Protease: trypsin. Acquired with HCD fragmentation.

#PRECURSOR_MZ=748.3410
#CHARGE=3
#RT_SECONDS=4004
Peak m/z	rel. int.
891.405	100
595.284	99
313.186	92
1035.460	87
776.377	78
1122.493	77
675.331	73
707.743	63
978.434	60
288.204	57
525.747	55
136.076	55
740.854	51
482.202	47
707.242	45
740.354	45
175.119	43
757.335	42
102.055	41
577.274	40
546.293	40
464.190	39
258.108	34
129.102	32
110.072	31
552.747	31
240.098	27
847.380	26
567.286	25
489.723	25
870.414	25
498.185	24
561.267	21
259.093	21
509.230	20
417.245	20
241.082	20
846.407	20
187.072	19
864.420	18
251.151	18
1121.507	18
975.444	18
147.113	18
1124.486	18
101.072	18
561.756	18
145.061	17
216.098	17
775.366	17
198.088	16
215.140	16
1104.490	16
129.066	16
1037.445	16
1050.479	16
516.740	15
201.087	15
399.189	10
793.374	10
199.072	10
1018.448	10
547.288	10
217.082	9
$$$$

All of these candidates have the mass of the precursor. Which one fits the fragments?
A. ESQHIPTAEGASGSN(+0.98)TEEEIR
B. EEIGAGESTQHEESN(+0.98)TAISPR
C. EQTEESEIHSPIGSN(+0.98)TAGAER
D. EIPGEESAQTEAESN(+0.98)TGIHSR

Choice A, ESQHIPTAEGASGSN(+0.98)TEEEIR. b and y ions with a match: 21 for A, 2 for B, 2 for C and 1 for D.

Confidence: 0.99
Marked peaks: 891.405 is y7; 595.284 is b5; 1035.460 is y9; 776.377 is y6; 1122.493 is y10; 675.331 is y5; 978.434 is y8; 288.204 is y2; 525.747 is b10++; 482.202 is b4; 175.119 is y1; 102.055 is a1; 577.274 is b5-H2O; 546.293 is y4; 464.190 is b4-H2O; 258.108 is internal-AEG; 110.072 is imm H; 552.747 is b11-NH3++; 240.098 is internal-AEG-H2O; 567.286 is a5; 489.723 is y8++; 561.267 is b11++; 259.093 is internal-EE; 509.230 is y9-H2O++; 417.245 is y3; 241.082 is internal-EE-H2O; 846.407 is b8-H2O; 187.072 is internal-EG; 864.420 is b8; 251.151 is internal-HI; 1121.507 is b11; 975.444 is b9-H2O; 101.072 is imm Q; 561.756 is y10++; 145.061 is internal-SG; 216.098 is internal-SQ; 775.366 is b7-H2O; 198.088 is internal-SQ-H2O; 1104.490 is b11-NH3; 129.066 is internal-GA; 1050.479 is b10; 516.740 is b10-H2O++; 201.087 is internal-AE; 399.189 is internal-PTAE; 793.374 is b7; 199.072 is b2-H2O; 1018.448 is y9-NH3; 217.082 is b2